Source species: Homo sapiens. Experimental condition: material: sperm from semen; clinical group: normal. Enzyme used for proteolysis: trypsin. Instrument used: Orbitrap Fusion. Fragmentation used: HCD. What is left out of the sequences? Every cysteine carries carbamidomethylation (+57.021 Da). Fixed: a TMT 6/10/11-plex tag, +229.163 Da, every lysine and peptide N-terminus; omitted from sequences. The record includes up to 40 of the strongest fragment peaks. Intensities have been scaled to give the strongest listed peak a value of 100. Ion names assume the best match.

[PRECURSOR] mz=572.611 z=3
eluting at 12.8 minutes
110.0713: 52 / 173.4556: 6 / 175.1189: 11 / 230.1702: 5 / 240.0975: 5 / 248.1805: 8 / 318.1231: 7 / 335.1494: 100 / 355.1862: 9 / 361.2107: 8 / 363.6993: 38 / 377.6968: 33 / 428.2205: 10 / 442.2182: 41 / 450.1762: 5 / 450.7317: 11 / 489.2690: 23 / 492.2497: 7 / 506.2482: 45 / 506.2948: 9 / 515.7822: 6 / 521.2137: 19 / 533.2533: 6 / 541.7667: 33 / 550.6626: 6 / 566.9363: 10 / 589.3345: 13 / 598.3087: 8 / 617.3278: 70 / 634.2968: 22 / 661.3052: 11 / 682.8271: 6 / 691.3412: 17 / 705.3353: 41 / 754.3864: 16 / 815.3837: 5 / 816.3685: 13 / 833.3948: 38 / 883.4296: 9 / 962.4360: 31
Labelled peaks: y1 +R at 175.1189; y2 +C at 335.1494; y3 +D at 450.1762; y4 +A at 521.2137; y5 +L at 634.2968; y6 +A at 705.3353; y7 +Q at 833.3948; y8 +E at 962.4360; b1 +M at 361.2107; b2 +Q at 489.2690; b3 +Q at 617.3278; b4 +H at 754.3864; b4++ at 377.6968; b5 +E at 883.4296; b5++ at 442.2182; b6++ +Q at 506.2482; b7++ +A at 541.7667; b8++ +L at 598.3087; b10++ +AD at 691.3412; y2-NH3 at 318.1231; y7-H2O at 815.3837; y7-NH3 at 816.3685; b7-NH3++ at 533.2533; b10-NH3++ at 682.8271; a3 at 589.3345; precursor-NH3+++ at 566.9363; immonium H at 110.0713; whole tag at 230.1702
Candidate peptides: {"MQQHEQALADCR": "99%"}
PTMs: only the fixed ones; Bond coverage: 11 of 11; Protein match: E3 ubiquitin-protein ligase CHIP (STUB1, Q9UNE7); Residues: 73-84; Precursor neutral mass: 1714.811 Da; Order not shown by the fragments: none